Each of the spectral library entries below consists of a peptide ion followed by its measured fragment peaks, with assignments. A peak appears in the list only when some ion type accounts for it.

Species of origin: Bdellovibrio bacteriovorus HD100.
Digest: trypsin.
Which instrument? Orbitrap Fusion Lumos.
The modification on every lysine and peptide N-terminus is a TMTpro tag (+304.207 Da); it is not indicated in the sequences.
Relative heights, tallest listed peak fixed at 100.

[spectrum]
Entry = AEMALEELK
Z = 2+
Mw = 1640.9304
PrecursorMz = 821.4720
#Product m/z,Height %,assignment
451.319,100,y1
949.494,79,b6
1078.538,63,b7
707.369,63,b4
636.332,56,b3
693.445,49,y3
1191.620,49,b8
564.404,47,y2
505.293,46,b2
305.214,42,tag ion
935.573,41,y5
376.250,39,b1
1266.681,37,y8
1137.655,26,y7
1006.606,24,y6
Probability correct: 99%

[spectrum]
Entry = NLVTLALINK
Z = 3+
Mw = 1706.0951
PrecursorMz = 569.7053
#Product m/z,Height %,assignment
565.362,100,y2
732.457,75,b4
451.320,71,y1
714.446,71,b4-H2O
532.341,52,b2
678.446,42,y3
305.214,41,tag ion
916.578,38,b6
631.409,35,b3
845.542,20,b5
419.257,18,b1
548.334,13,y2-NH3
791.530,13,y4
579.377,10,y8-H2O^2+
423.274,8,y5-NH3^2+
1029.663,7,b7
504.347,5,a2
215.139,5,int(TL)
286.176,5,int(TLA)
661.422,4,y3-NH3
862.568,3,y5
817.551,3,a5
Probability correct: 99%

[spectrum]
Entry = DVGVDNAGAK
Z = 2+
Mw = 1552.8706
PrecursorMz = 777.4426
#Product m/z,Height %,assignment
420.242,100,b1
790.427,83,b5
764.459,67,y5
579.379,61,y3
451.322,58,y1
975.507,54,b7
1035.577,48,y8
1134.648,46,y9
650.420,43,y4
768.436,41,precursor-H2O^2+
904.470,40,b6
879.485,39,y6
1103.563,38,b9
576.333,34,b3
519.311,33,b2
675.399,30,b4
1032.533,24,b8
305.215,22,tag ion
647.403,18,a4
522.358,18,y2
491.317,16,a2
876.470,11,a6
947.512,9,a7
Probability correct: 99%

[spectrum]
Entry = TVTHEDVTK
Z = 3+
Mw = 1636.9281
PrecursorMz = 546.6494
#Product m/z,Height %,assignment
494.256,100,b6^2+
606.377,73,b3
552.367,54,y2
110.071,51,immonium H
451.319,46,y1
766.463,32,y4
588.368,26,b3-H2O
372.222,25,b4^2+
505.330,21,b2
436.744,19,b5^2+
651.434,18,y3
406.262,15,b1
895.501,14,y5
305.214,14,tag ion
363.216,14,b4-H2O^2+
487.321,10,b2-H2O
382.136,7,int(HED)
877.500,6,y5-H2O
Probability correct: 99%

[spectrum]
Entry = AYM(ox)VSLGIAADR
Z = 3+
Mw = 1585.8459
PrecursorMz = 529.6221
#Product m/z,Height %,assignment
539.314,100,b2
602.324,70,y6
686.348,45,b3
376.251,35,b1
175.118,26,y1
715.406,25,y7
802.440,22,y8
432.220,20,y4
545.302,11,y5
136.075,11,immonium Y
854.440,9,b5-H2O
622.350,8,b3-CH4SO
415.193,7,y4-NH3
361.183,7,y3
305.214,7,tag ion
273.118,7,y2-NH3
511.318,6,a2
344.155,6,y3-NH3
785.409,5,b4
872.447,4,b5
1042.552,4,b7
808.450,4,b5-CH4SO
242.150,3,int(GIA)
Probability correct: 99%

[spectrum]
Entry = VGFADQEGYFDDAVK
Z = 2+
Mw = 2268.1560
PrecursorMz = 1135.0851
#Product m/z,Height %,assignment
451.319,100,y1
404.282,82,b1
621.424,64,y3
794.435,57,b5
376.287,39,a1
736.451,34,y4
305.215,34,tag ion
608.370,33,b3
550.388,30,y2
1126.582,26,precursor-NH3^2+
461.304,24,b2
679.409,23,b4
1219.634,22,y8 isotope
1051.539,22,b7
580.377,21,a3
1218.635,17,y8
851.480,16,y5
1720.787,13,b13 isotope
998.549,12,y6
922.493,12,b6
1109.562,12,b8 isotope
1648.746,12,b12
1348.682,11,y9 isotope
1108.562,10,b8
1459.726,9,y10-NH3 isotope
1347.677,9,y9
1271.618,9,b9
1161.613,8,y7
1719.786,8,b13
1243.620,7,a9
1533.729,7,b11
1023.542,7,a7
1818.862,6,b14
1418.678,6,b10
1458.719,5,y10-NH3
651.417,5,a4
Probability correct: 99%